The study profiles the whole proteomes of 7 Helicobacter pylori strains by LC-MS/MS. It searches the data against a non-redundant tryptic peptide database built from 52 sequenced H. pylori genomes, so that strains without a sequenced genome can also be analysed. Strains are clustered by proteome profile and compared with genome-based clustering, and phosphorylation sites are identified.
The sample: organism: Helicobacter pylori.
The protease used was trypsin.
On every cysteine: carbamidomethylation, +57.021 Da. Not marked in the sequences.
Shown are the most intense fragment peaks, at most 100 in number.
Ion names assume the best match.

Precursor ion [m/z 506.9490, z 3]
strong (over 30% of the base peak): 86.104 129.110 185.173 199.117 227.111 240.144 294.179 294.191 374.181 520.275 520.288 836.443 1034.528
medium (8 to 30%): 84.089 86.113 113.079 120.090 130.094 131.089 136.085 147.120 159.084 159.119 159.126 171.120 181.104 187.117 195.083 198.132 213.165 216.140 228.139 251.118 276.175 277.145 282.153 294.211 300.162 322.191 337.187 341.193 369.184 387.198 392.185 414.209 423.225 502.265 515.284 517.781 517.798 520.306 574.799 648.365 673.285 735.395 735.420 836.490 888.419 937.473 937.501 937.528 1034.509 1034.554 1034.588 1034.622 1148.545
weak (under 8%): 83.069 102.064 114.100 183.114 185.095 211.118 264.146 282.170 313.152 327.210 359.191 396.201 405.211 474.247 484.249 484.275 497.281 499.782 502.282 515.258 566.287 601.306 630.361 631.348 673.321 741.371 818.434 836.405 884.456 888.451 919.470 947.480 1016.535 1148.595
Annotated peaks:
- 294.179: y2
- 423.225: y3
- 520.275: y4
- 648.365: y5
- 735.395: y6
- 836.443: y7
- 937.501: y8
- 1034.554: y9
- 517.781: y9^2
- 1148.595: y10
- 574.799: y10^2
- 631.348: y11^2
- 405.211: y3-H2O
- 502.265: y4-H2O
- 630.361: y5-H2O
- 818.434: y7-H2O
- 919.470: y8-H2O
- 1016.535: y9-H2O
- 566.287: y10-NH3^2
- 313.152: internal NPT
- 515.284: internal PTTSK
Rank 1: ASVINPTTSKPEFK, 99%
Formula: C68H111N17O22; Bonds covered: 10 of 13; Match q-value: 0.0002; Source protein: Leucine--tRNA ligase (leuS, A0A438ZK65); Protein positions: 630-643; Residues whose order the peaks leave open: A1-V3, F13-K14